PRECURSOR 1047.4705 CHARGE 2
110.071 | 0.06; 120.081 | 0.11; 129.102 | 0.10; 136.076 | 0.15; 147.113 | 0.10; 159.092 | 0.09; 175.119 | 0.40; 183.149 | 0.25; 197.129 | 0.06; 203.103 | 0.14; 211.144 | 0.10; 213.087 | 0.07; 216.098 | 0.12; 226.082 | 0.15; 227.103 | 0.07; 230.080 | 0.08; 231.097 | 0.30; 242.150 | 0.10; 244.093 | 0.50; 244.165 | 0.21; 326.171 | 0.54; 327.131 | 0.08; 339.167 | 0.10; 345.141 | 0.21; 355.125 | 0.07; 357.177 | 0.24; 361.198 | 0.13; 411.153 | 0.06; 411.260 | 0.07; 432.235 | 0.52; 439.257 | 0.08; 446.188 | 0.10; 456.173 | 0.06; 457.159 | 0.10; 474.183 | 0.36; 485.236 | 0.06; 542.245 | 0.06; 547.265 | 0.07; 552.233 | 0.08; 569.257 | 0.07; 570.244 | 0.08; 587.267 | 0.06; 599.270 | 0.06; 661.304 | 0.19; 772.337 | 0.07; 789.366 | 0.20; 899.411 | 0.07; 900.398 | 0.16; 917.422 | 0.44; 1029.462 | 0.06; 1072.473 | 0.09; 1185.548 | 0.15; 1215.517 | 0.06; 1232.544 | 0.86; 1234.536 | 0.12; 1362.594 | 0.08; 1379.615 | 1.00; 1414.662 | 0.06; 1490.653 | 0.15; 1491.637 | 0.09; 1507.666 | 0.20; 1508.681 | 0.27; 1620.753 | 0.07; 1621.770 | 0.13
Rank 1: TENELQFWEQQNDAWR, high, 99%
Modifications: none; Molecular formula: C92H128N26O31; Precursor mass error: +1.2 ppm; Intensity explained: 75%; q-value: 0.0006; Order taken from the database: T1-E2, W8-E9
Peak labels: 120.081 F immonium, 159.092 W immonium, 175.119 y1+, 203.103 a2+, 213.087 b2-H2O+, 216.098 int. EN-CO, 226.082 int. EN-H2O, 231.097 b2+, 242.150 int. LQ, 244.093 int. EN, 327.131 b3-H2O+, 339.167 int. NEL-H2O, 345.141 b3+, 357.177 int. NEL, 361.198 y2+, 432.235 y3+, 446.188 a4+, 456.173 b4-H2O+, 457.159 b4-NH3+, 474.183 b4+, 485.236 int. NELQ, 547.265 y4+, 569.257 b5-H2O+, 570.244 b5-NH3+, 587.267 b5+, 661.304 y5+, 772.337 y6-NH3+, 789.366 y6+, 899.411 y7-H2O+, 900.398 y7-NH3+, 917.422 y7+, 1215.517 y9-NH3+, 1232.544 y9+, 1362.594 y10-NH3+, 1379.615 y10+, 1490.653 y11-NH3+, 1507.666 y11+, 1508.681 y11+ isotope, 1620.753 y12+, 1621.770 y12+ isotope

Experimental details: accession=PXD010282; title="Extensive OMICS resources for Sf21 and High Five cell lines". Species listed for the study: Spodoptera frugiperda and Trichoplusia ni. Conditions of this sample: strain: Sf21; material: cells; extract: tryptic peptides, high pH reversed-phase prefractionated; method: MaxQuant Andromeda peak list, HCD FTMS. The protease used was trypsin. Multiply charged fragments may be listed at their singly charged m/z, since the data were charge-deconvoluted.